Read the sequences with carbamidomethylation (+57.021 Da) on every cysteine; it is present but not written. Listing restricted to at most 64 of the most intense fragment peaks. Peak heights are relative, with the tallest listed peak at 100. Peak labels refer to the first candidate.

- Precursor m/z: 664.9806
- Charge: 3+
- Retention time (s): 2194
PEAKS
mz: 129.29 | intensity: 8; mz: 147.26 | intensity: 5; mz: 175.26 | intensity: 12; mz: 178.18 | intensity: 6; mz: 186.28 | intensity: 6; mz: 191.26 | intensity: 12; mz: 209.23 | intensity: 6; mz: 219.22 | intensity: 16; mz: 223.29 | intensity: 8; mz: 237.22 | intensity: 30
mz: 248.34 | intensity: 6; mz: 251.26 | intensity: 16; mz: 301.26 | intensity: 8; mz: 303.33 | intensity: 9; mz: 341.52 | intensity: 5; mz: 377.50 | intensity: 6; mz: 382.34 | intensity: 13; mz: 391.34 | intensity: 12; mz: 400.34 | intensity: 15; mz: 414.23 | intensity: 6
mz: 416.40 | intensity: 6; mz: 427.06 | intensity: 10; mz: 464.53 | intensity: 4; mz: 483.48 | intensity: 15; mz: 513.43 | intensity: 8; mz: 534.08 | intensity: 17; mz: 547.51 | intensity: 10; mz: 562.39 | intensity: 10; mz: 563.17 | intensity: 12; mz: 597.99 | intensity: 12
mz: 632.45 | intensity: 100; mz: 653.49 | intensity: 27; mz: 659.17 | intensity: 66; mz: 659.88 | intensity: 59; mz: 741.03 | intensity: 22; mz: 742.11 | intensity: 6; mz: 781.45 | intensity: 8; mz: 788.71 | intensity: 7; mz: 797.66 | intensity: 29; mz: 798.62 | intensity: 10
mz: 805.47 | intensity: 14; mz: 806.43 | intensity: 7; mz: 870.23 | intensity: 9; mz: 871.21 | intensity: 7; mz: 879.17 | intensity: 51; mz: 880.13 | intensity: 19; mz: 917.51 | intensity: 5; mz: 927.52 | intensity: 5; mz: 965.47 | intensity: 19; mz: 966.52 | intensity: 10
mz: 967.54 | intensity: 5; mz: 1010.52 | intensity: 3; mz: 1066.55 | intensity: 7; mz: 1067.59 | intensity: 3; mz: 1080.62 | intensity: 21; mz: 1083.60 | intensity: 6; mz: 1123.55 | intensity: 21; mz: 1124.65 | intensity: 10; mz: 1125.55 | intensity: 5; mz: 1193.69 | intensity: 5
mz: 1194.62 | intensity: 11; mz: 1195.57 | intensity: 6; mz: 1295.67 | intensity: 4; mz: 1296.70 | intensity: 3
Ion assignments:
175.26	y1
303.33	y2
416.40	y3
547.51	y4
805.47	y6
965.47	y7
483.48	y7++
1066.55	y8
534.08	y8++
1123.55	y9
562.39	y9++
1194.62	y10
597.99	y10++
1295.67	y11
741.03	y13++
797.66	y14++
879.17	y15++
632.45	y16+++
237.22	b2
513.43	b4
927.52	b9
464.53	b9++
219.22	b2-H2O
781.45	b7-H2O
1010.52	b10-H2O
400.34	b7++ or b3
806.43	y6 isotope
966.52	y7 isotope
1067.59	y8 isotope
1124.65	y9 isotope
1195.57	y10 isotope
1296.70	y11 isotope
Possible sequences:
#1 (ac)-GHYLNATAGTCEEMIKR [very low, 35%]
#2 (ac)-GHYLNATAGTCEEMLKR [very low, 35%]
I/L variants: identical fragment masses.
Observed mass: 1991.920 Da

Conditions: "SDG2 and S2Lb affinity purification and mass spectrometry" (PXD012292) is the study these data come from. The sample is from Arabidopsis thaliana. Sample conditions: material: seedlings; time: 10 days old. Proteins were proteolysed with trypsin. Data acquired on Orbitrap Fusion. Low-resolution MS/MS; allow 0.5 m/z on fragment masses.